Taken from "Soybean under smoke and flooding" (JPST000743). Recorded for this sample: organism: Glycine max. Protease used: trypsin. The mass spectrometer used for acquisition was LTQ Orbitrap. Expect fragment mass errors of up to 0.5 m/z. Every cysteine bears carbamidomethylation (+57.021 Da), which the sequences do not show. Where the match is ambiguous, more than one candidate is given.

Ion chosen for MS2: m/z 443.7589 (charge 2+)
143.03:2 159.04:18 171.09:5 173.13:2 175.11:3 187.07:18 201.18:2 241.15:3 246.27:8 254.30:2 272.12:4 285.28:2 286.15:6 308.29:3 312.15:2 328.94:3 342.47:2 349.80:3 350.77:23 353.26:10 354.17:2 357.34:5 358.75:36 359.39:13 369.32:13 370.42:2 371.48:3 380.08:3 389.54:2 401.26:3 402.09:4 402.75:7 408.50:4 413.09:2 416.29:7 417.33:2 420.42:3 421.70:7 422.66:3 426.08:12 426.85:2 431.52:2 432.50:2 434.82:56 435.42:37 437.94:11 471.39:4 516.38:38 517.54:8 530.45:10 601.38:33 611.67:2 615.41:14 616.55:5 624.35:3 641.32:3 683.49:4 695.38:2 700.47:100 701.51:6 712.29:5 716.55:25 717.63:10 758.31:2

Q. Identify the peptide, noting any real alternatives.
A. SVVANGLAR
Match probability: 99%

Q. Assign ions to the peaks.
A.
  159.04 a(2)
  175.11 y(1)
  187.07 b(2)
  246.27 y(2)
  286.15 b(3)
  350.77 y(7) 2+
  357.34 b(4)
  359.39 y(3)
  416.29 y(4)
  417.33 y(4) 13C
  434.82 prec-H2O 2+
  471.39 b(5)
  530.45 y(5)
  601.38 y(6)
  624.35 b(7)-NH3
  641.32 b(7)
  683.49 y(7)-NH3
  700.47 y(7)
  701.51 y(7) 13C
  712.29 b(8)

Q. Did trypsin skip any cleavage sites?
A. Zero missed sites.

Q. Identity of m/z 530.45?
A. For m/z 530.45, the assignment is y(5): the last 5 residues (NGLAR), charge 1+.